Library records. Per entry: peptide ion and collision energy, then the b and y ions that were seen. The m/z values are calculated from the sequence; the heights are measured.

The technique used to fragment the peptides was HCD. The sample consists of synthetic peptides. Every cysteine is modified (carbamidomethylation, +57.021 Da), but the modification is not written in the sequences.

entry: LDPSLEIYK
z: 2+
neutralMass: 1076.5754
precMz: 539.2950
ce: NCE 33
MZ: [425.2395,849.4716,752.4189,229.1183,665.3868,310.1761,147.1128,423.2602,552.3028,964.4986,655.3297]
relInt: [100,53,52,21,20,19,13,12,11,6,2]
ion: ["y7(2+)","y7","y6","b2","y5","y2","y1","y3","y4","y8","b6"]

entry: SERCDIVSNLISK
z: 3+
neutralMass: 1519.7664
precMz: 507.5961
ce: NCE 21
MZ: [661.3879,760.4564,761.3246,648.2406,381.1660,380.7318,430.7002,324.6239,574.3559,860.3931,234.1448,331.1976,347.2289,474.2162,587.7797,652.8532,460.3130,644.3217,147.1128,217.0819,531.2377,687.8377,873.5404,1061.4680]
relInt: [100,57,57,28,27,17,13,11,10,7,6,6,5,4,4,4,3,3,2,2,2,1,1,1]
ion: ["y6","y7","b6","b5","b6(2+)","y7(2+)","b7(2+)","b5(2+)","y5","b7","y2","y6(2+)","y3","b8(2+)","b10(2+)","y11(2+)","y4","b11(2+)","y1","b2","b9(2+)","b12(2+)","y8","b9"]

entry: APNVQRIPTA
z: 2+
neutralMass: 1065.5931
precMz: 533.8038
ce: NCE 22
MZ: [779.4523,288.1554,498.2853,489.2800,685.3992,898.5105,382.2085,557.3406,784.4676,438.7561,169.0972,449.7589,283.1401,510.2671,666.3682,401.2395,390.2298,995.5632,191.1026]
relInt: [100,95,85,48,47,31,24,17,17,15,11,11,8,8,8,7,6,2,1]
ion: ["b7","y3","y9(2+)","b9(2+)","y6","y8","b4","y5","y7","b8(2+)","b2","y8(2+)","b3","b5","b6","y4","b7(2+)","y9","y2"]

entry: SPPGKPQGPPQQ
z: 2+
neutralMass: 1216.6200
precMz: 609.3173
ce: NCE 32
MZ: [1033.5425,185.0921,565.8013,751.3734,517.2749,469.2405,147.0764,372.1878,526.2620,936.4897,1071.5582,282.1448,467.2613,749.3940,846.4468,879.4683,692.3726,275.1350]
relInt: [100,35,33,26,20,18,13,13,12,10,6,5,5,4,4,4,3,2]
ion: ["y10","b2","y11(2+)","y7","y10(2+)","y4","y1","y3","y5","y9","b11","b3","b5","b8","b9","y8","b7","y2"]

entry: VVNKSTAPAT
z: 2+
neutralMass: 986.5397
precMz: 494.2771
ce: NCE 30
MZ: [120.0655,789.4101,199.1441,868.4887,313.1870,888.4785,434.7480,441.2820,528.3140,675.3672,460.2402,547.2722,444.7429,288.1554,399.2294]
relInt: [100,97,90,22,18,17,13,13,10,10,8,4,3,2,2]
ion: ["y1","y8","b2","b9","b3","y9","b9(2+)","b4","b5","y7","y5","y6","y9(2+)","y3","b8(2+)"]

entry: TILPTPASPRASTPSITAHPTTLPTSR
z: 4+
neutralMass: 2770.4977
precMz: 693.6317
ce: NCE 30
MZ: [815.4346,215.1390,872.4836,749.4011,853.1293,693.3712,783.0837,328.2231,436.7455,505.2749,674.3832,1123.5980,775.4308,1009.5425,175.1190,460.2514,591.3173,717.0502,739.9017,540.7935,1080.5796]
relInt: [100,61,46,44,32,17,13,8,6,6,6,6,4,4,3,3,3,3,3,1,1]
ion: ["y24(3+)","b2","y8","y22(3+)","y25(3+)","y20(3+)","y23(3+)","b3","y8(2+)","y9(2+)","y6","y22(2+)","y7","y9","y1","y4","y11(2+)","y21(3+)","y14(2+)","y10(2+)","y10"]

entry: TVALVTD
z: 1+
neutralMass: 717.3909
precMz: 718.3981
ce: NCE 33
MZ: [272.1605,385.2445,201.1234,235.0925,484.3130,334.1609,585.3607]
relInt: [100,52,37,14,6,3,2]
ion: ["b3","b4","b2","y2","b5","y3","b6"]